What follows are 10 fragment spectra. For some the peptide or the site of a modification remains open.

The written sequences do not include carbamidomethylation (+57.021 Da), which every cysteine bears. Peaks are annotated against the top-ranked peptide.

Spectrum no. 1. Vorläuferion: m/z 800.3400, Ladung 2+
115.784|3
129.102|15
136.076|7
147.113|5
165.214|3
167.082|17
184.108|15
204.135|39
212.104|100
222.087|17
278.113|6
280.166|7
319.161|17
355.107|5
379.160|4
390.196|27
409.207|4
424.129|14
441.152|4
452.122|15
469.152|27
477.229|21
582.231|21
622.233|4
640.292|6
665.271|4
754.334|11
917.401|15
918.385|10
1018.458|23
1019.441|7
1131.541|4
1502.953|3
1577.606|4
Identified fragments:
y1 147.113
y2 204.135
y3 319.161
y4 390.196
y5 477.229
y6 640.292
y7 754.334
y8 917.401
y9 1018.458
y10 1131.541
b3 355.107
b4 469.152
b5 582.231
y1-18 129.102
b4-17 452.122
b6-18 665.271
a4 441.152
int PN-28 184.108
int PN 212.104
int YN 278.113
int TYN 379.160
imm. Y 136.076
ID: CN[Ammonia-loss]PNLTYNYSADGK (tentative, 45%) / CNPN[Ammonia-loss]LTYNYSADGK (speculative, 25%) / another sequence or form (speculative, 30%)

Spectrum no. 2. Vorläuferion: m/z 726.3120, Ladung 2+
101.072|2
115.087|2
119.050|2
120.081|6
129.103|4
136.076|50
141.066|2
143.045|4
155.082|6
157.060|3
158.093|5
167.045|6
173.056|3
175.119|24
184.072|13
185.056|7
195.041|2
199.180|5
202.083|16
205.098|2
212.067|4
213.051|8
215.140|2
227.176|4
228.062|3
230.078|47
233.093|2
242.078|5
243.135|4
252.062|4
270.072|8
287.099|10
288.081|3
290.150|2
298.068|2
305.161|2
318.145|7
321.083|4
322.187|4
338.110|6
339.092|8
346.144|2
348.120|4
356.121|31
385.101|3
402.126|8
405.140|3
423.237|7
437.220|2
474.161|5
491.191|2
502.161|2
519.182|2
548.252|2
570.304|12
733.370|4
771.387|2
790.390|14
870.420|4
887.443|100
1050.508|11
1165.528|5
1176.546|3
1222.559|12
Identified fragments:
y1 175.119
y2 322.187
y3 423.237
y4 570.304
y5 733.370
y6 790.390
y7 887.443
y8 1050.508
y9 1165.528
y10 1222.559
b2 230.078
b3 287.099
b4 402.126
y1-17 158.093
y2-17 305.161
y7-17 870.420
b2-18 212.067
b2-17 213.051
b3-17 270.072
b4-17 385.101
a2 202.083
int PG 155.082
int DG 173.056
int DGS[Formyl] 288.081
int YPG 318.145
imm. F 120.081
imm. Y 136.076
ID: NDGS[Formyl]YPGYFTFR (good, 90%)
Monoisotopic mass: 1450.6153 Da
Matched intensity: 71%
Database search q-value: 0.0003
Residues whose order the peaks leave open: N1-D2

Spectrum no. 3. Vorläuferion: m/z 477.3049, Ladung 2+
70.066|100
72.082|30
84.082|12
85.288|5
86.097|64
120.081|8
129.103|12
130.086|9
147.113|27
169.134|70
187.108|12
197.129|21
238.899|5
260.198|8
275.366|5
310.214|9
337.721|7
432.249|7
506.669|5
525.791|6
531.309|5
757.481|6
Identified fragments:
y1 147.113
y2 260.198
y4 432.249
y5 531.309
y7 757.481
b2 197.129
b3 310.214
y1-18 129.103
y1-17 130.086
a2 169.134
imm. P 70.066
imm. V 72.082
imm. K-17 84.082
imm. L/I 86.097
ID: PVLLVGDLK (firm, 99%)
Monoisotopic mass: 952.5957 Da
Matched intensity: 88%
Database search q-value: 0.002
Residues whose order the peaks leave open: P1-V2, G6-D7

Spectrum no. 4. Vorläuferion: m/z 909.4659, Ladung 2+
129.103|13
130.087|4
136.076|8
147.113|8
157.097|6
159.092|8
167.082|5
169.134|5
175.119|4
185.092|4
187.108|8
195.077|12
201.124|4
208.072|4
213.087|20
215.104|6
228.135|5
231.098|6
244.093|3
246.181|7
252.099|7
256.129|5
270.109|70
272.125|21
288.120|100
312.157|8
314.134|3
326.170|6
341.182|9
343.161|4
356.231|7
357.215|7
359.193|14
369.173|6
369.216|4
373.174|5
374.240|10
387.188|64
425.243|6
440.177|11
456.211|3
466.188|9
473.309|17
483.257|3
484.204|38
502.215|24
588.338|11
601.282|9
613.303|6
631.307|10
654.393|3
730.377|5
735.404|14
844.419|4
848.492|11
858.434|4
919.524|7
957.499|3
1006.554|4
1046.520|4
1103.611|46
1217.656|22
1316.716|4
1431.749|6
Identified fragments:
y1 147.113
y2 246.181
y3 374.240
y4 473.309
y5 588.338
y6 735.404
y7 848.492
y8 919.524
y9 1006.554
y10 1103.611
y11 1217.656
y12 1316.716
y13 1431.749
b2 231.098
b3 288.120
b4 387.188
b5 502.215
b6 601.282
y1-18 129.103
y1-17 130.087
y3-18 356.231
y3-17 357.215
b2-18 213.087
b3-18 270.109
b4-18 369.173
b5-18 484.204
a4 359.193
int GV 157.097
int PS-18 167.082
int PS 185.092
int VD-28 187.108
int VD 215.104
int VQ 228.135
int PSA 256.129
int GVD 272.125
int DVQ 343.161
int PSAL 369.216
int TGVD 373.174
int PSALFD 631.307
ID: [Formyl]-TTGVDVNPSALFDVQVK (good, 85%) / another sequence or form (speculative, 15%)
Monoisotopic mass: 1816.9207 Da
Matched intensity: 81%
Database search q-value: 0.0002
Residues whose order the peaks leave open: T1-T2

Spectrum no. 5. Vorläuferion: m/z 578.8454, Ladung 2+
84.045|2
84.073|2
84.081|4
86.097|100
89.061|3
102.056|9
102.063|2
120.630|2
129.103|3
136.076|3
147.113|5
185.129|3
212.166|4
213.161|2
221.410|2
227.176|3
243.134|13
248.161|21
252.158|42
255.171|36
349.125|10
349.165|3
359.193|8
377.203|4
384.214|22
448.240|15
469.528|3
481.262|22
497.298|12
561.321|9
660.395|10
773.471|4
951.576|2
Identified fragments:
y1 147.113
y2 248.161
y3 377.203
y4 448.240
y5 561.321
y6 660.395
y7 773.471
b2 255.171
b3 384.214
b4 497.298
y1-18 129.103
y3-18 359.193
a2 227.176
int LA 185.129
int LV 213.161
int LE 243.134
imm. E-18 84.045
imm. K-17 84.081
imm. L/I 86.097
imm. E 102.056
ID: [Formyl]-ILELVLAETK (good, 90%)
Monoisotopic mass: 1155.6751 Da
Matched intensity: 74%
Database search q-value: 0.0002
Residues whose order the peaks leave open: I1-L2

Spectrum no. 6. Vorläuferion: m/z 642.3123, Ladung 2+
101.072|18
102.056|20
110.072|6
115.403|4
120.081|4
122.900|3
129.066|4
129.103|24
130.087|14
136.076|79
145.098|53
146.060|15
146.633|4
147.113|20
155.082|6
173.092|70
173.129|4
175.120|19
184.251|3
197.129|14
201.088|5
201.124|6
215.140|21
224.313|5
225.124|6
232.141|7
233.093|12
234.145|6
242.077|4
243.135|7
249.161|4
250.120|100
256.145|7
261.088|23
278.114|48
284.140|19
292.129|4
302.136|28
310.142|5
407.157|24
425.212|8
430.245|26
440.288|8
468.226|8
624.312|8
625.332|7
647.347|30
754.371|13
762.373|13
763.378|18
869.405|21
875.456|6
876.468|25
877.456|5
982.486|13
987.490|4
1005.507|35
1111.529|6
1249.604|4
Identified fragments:
y1 175.120
y3 425.212
y5 625.332
y6 754.371
y7 869.405
y8 982.486
y9 1111.529
b2 173.092
b3 302.136
b2-18 155.082
a2 145.098
imm. E 102.056
imm. Y 136.076
ID: TAEIDESLYSR (firm, 99%)
Monoisotopic mass: 1282.6041 Da
Matched intensity: 35%
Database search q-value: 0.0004
Residues whose order the peaks leave open: T1-A2, S7-L8, Y9-S10

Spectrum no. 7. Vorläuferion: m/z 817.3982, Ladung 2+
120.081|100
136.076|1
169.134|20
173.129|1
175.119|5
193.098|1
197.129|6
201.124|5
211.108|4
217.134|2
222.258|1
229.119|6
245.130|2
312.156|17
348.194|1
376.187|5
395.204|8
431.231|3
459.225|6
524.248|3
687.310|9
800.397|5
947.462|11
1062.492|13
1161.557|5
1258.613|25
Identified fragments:
y1 175.119
y3 395.204
y4 524.248
y5 687.310
y6 800.397
y7 947.462
y8 1062.492
y9 1161.557
y10 1258.613
b2 229.119
b3 376.187
b2-18 211.108
a2 201.124
a3 348.194
int PV-28 169.134
int PV 197.129
int FP-28 217.134
int FP 245.130
int PVD 312.156
int FPVD 459.225
imm. F 120.081
imm. Y 136.076
ID: [Formyl]-TVFPVDFIYEGYR (fair, 80%) / T[Formyl]VFPVDFIYEGYR (speculative, 5%)

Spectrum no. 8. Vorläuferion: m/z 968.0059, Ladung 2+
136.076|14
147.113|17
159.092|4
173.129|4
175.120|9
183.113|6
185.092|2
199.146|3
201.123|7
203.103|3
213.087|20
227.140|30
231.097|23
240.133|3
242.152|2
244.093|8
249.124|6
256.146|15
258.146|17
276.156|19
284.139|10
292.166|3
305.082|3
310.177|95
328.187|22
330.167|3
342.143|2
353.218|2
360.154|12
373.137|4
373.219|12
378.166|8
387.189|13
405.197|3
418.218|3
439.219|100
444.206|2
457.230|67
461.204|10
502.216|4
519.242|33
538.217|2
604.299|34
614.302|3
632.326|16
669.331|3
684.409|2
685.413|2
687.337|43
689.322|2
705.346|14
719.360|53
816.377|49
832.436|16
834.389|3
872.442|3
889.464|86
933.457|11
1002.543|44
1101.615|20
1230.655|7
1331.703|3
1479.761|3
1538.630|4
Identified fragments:
y1 147.113
y2 276.156
y3 405.197
y4 519.242
y5 632.326
y6 719.360
y7 832.436
y8 889.464
y9 1002.543
y10 1101.615
y11 1230.655
y12 1331.703
b2 227.140
b3 328.187
b4 457.230
b5 604.299
b6 705.346
b7 834.389
b8 933.457
y2-18 258.146
y3-18 387.189
y4-17 502.216
y8-17 872.442
b3-18 310.177
b4-18 439.219
b6-18 687.337
b7-18 816.377
a2 199.146
int VT-28 173.129
int VT-18 183.113
int VT 201.123
int TE-28 203.103
int TE-18 213.087
int TE 231.097
int NE 244.093
int FT 249.124
int VTE 330.167
int TEF-18 360.154
int NEE 373.137
int TEF 378.166
int SLNE 444.206
ID: [Formyl]-VVTEFTEVLGLSLNEEK (good, 90%)
Monoisotopic mass: 1933.9884 Da
Matched intensity: 89%
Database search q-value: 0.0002
Residues whose order the peaks leave open: V1-V2

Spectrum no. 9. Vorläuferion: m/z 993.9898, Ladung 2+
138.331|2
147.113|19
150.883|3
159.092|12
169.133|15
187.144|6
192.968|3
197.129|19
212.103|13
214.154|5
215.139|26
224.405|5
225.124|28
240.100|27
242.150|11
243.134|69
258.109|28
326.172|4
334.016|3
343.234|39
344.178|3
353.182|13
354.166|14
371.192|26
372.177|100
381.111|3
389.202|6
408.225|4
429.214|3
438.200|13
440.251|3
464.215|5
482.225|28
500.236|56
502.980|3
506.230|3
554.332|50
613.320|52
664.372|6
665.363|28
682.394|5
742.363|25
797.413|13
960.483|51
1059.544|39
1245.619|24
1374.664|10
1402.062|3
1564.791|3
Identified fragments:
y1 147.113
y3 343.234
y5 554.332
y6 682.394
y7 797.413
y8 960.483
y9 1059.544
y10 1245.619
y11 1374.664
b2 243.134
b3 372.177
b4 500.236
b5 613.320
b6 742.363
y4-17 440.251
y6-17 665.363
b2-18 225.124
b3-18 354.166
b4-18 482.225
a2 215.139
a3 344.178
int PV-28 169.133
int PV 197.129
int PN 212.103
int QL-28 214.154
int EQ-18 240.100
int QL 242.150
int EQ 258.109
int LEQ-18 353.182
int LEQ 371.192
int PNPV 408.225
int LEW 429.214
imm. W 159.092
ID: [Formyl]-TLEQLEWVYDQPNPVK (good, 90%)
Monoisotopic mass: 1985.9735 Da
Matched intensity: 92%
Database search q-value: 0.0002
Residues whose order the peaks leave open: T1-L2, P12-N13, P14-V15

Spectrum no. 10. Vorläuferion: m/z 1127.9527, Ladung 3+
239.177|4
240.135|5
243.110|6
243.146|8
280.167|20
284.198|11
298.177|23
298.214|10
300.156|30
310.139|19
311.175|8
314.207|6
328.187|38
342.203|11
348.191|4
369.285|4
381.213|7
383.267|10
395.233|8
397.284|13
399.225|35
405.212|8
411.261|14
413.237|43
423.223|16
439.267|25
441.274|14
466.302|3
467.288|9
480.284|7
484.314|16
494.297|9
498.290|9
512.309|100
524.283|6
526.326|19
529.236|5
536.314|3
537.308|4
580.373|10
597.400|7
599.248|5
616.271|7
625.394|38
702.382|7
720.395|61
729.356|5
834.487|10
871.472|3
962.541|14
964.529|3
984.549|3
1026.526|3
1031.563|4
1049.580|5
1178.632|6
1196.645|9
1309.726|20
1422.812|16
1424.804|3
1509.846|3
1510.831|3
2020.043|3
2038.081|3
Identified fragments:
y21(2+) 1196.645
b3 342.203
b15(2+) 834.487
y2-18 243.146
y13-18 1509.846
y13-17 1510.831
y25-17(2+) 1424.804
a3 314.207
ID: VLESSLRFGNPILIQDAEHLDPVLNHVLNK with an M+1 precursor (speculative, 30%) / SLYVNTLSFLYLSLWVPQIIRNTQRNSR (speculative, 10%) / another sequence or form (tentative, 60%)

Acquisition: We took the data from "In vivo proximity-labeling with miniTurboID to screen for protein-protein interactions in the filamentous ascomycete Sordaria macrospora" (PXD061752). The sample comes from Sordaria macrospora. Protease for the digest: trypsin. The experiment used Q Exactive HF as its mass spectrometer. Note that fragments of known charge are reported as if singly charged.